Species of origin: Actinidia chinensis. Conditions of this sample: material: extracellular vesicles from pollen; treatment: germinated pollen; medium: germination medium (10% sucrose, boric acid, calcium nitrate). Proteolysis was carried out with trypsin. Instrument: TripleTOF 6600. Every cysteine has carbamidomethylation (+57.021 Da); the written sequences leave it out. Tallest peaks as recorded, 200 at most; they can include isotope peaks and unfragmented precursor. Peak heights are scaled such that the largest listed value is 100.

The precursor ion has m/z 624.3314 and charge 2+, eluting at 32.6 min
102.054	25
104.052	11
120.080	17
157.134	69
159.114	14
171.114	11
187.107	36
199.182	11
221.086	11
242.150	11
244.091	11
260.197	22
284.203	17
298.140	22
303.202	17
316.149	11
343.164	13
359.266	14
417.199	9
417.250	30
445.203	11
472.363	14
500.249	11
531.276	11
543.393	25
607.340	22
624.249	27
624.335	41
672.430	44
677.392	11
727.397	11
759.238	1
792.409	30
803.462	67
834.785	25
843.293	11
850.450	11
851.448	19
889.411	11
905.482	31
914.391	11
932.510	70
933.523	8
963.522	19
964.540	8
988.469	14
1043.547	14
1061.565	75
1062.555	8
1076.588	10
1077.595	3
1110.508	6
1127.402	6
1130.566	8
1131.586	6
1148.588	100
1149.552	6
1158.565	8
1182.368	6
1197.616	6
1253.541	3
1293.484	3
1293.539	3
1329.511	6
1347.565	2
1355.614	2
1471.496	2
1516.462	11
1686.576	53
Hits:
1) VSEEMEALVLK (confident, 99%)
Modified residues: none; Mass error: +0.3 ppm; Explained intensity: 49%
Fragment ions: 260.197 [y2+], 359.266 [y3+], 543.393 [y5+], 672.430 [y6+], 803.462 [y7+], 932.510 [y8+], 1061.565 [y9+], 531.276 [y9++], 1148.588 [y10+], 187.107 [b2+], 316.149 [b3+], 889.411 [b8+], 988.469 [b9+], 1043.547 [y9-H2O+], 1130.566 [y10-H2O+], 298.140 [b3-H2O+], 159.114 [a2+], 624.335 [precursor++], 102.054 [Imm-E], 104.052 [Imm-M]